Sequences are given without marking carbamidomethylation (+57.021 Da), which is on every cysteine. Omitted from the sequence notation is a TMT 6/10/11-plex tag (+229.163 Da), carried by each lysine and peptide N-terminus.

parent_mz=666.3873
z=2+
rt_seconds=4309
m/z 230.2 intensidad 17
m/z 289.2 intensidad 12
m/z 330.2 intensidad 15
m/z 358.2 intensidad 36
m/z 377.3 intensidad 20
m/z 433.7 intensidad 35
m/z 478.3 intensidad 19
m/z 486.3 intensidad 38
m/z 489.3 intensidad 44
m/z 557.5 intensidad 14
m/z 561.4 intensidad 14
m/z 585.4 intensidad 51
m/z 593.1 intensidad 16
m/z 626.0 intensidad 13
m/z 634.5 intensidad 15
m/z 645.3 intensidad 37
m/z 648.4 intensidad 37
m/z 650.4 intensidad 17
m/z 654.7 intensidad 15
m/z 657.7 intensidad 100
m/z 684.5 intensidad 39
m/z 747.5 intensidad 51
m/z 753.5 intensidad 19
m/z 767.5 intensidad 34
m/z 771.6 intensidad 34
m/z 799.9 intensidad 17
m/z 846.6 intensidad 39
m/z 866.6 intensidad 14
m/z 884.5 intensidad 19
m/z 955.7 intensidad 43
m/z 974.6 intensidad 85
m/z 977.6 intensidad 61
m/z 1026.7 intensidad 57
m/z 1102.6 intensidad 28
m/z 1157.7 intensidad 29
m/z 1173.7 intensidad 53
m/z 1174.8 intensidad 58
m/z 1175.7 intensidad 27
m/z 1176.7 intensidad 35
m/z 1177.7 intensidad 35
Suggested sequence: QQVVSLAAMR, near certain, 99%
Mass error: +0.5 ppm
Intensity explained: 57%
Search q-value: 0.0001
From protein: Ubiquitin carboxyl-terminal hydrolase 20 (USP20, Q9Y2K6)
Protein positions: 694-703
Residues whose order the peaks leave open: none
Peak identities:
377.3  y3
561.4  y5
648.4  y6
747.5  y7
846.6  y8
974.6  y9
358.2  b1
486.3  b2
585.4  b3
684.5  b4
771.6  b5
884.5  b6
955.7  b7
1026.7  b8
1157.7  b9
289.2  y2-17
753.5  b5-18
866.6  b6-18
330.2  a1
557.5  a3
657.7  p-18^2+

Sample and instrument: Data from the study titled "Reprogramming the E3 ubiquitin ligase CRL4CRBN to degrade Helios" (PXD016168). Organism(s): Homo sapiens. Protease for the digest: trypsin. Precursors were fragmented using CID; instrument: Orbitrap Fusion Lumos. MS2 resolution: low (0.5 m/z tolerance).